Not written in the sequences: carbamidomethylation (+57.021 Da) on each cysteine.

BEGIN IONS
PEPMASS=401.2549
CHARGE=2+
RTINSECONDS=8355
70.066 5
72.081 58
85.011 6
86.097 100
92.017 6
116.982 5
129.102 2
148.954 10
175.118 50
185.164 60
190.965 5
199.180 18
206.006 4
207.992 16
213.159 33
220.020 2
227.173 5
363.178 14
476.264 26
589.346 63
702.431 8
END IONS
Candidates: {"VLLLGMR": "firm, 99%"}
Chemical formula: C36H68N10O8S; Calculated mass: 800.4942 Da; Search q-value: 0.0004; Taxon: Pseudomonas putida; Measured neutral mass: 800.495 Da
Fragment assignments: imm(L/I) at 86.10, y5 at 589.35, a2 at 185.16, imm(V) at 72.08, y1 at 175.12, b2 at 213.16, y4 at 476.26, internal LL-CO at 199.18, y3 at 363.18, y6 at 702.43, internal LL at 227.17

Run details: Source organism: Pseudomonas putida KT2440. The sample: strain: PaW85 (KT2440 isogenic); material: whole cells; genotype: wild type; medium: M9 glucose + casamino acids; time: mid-log phase. Protein digestion was performed with trypsin. Spectrometer: LTQ Orbitrap XL.